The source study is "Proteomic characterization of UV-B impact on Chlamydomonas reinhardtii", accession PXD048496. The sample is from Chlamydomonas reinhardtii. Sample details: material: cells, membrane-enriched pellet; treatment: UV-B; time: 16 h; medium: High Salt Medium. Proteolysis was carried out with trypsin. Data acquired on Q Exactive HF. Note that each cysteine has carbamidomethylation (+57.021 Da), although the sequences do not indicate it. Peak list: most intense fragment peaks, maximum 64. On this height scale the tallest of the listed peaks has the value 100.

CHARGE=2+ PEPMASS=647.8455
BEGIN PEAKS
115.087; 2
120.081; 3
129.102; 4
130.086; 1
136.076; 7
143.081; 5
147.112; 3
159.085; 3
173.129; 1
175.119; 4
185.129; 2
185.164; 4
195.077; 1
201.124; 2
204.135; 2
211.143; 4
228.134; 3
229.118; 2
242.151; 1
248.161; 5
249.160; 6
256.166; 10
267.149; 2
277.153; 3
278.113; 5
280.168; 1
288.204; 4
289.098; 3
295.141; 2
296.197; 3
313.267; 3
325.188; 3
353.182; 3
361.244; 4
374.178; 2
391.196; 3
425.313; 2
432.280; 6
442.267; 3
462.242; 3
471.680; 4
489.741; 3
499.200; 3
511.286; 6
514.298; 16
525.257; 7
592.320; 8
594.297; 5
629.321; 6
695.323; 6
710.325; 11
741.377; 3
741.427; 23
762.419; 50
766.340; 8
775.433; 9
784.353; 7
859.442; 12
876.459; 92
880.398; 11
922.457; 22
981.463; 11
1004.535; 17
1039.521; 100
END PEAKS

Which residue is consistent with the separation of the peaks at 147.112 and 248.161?
Observed 101.049, residue mass 101.048, matched to threonine (T).

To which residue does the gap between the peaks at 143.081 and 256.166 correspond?
Delta = 113.085; match: leucine or isoleucine (L/I) (residue mass 113.084).

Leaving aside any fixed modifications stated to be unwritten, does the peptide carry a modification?
No, nothing to report.

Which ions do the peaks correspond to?
115.087 a2; 129.102 y1-H2O; 130.086 y1-NH3; 136.076 imm. Y; 143.081 b2; 147.112 y1; 185.129 int AL; 228.134 int NL; 248.161 y2; 249.160 int LY-CO; 256.166 b3; 277.153 int LY; 278.113 int YN; 289.098 int GCA; 361.244 y3; 391.196 int LYN; 432.280 y4; 762.419 y7; 859.442 y8-NH3; 876.459 y8; 1039.521 y9

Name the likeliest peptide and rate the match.
- AALYNLGCALTK [99%]

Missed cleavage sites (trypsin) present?
There are none.